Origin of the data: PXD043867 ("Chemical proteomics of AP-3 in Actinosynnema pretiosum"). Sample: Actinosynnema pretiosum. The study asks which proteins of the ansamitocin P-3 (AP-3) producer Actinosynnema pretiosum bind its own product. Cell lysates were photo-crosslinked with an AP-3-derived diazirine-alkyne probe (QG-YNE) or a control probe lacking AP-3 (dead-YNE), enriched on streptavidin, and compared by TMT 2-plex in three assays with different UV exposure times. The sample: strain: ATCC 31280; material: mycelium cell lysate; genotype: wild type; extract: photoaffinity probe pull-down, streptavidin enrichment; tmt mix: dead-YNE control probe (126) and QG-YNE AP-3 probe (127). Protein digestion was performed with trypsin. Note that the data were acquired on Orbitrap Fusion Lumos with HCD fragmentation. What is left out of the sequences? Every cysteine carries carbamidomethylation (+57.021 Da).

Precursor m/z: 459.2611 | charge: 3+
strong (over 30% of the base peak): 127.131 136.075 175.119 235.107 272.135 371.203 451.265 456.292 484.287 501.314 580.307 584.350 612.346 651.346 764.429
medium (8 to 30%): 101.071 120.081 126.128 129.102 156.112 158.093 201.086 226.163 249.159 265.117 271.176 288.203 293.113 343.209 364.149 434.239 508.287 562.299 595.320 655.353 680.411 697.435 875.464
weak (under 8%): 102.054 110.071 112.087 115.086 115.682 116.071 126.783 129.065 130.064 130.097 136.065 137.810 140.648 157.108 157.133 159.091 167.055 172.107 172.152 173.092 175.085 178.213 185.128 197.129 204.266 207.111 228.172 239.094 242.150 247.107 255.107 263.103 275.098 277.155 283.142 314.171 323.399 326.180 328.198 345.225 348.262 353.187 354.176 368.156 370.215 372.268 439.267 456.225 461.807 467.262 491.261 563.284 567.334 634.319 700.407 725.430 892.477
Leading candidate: RDVLQLAEYLR
How sure: almost certain
Other contenders: none found
Bonds covered: 9 of 10; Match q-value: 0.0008; Protein: TIR domain-containing protein (KCV87_11985, A0AA45LAI1); Organism: Actinosynnema pretiosum; Observed mass: 1374.761 Da
Explained peaks: 101.071 immonium Q; 102.054 immonium E; 112.087 immonium R-NH3; 136.075 immonium Y; 157.108 y1-H2O; 157.133 internal LA-CO; 158.093 y1-NH3; 173.092 internal AE-CO; 175.119 y1; 185.128 internal LA; 201.086 internal AE; 242.150 internal LQ; 249.159 internal YL-CO; 255.107 b2-NH3; 265.117 internal EY-CO; 271.176 y2-NH3; 272.135 b2; 277.155 internal YL; 288.203 y2; 293.113 internal EY; 314.171 internal LAE; 343.209 a3; 354.176 b3-NH3; 364.149 internal AEY; 371.203 b3; 434.239 y3-NH3; 451.265 y3; 456.292 a4; 467.262 b4-NH3; 484.287 b4; 562.299 y4-H2O; 563.284 y4-NH3; 580.307 y4; 584.350 a5; 595.320 b5-NH3; 612.346 b5; 634.319 y5-NH3; 651.346 y5; 697.435 a6; 725.430 b6; 764.429 y6; 875.464 y7-NH3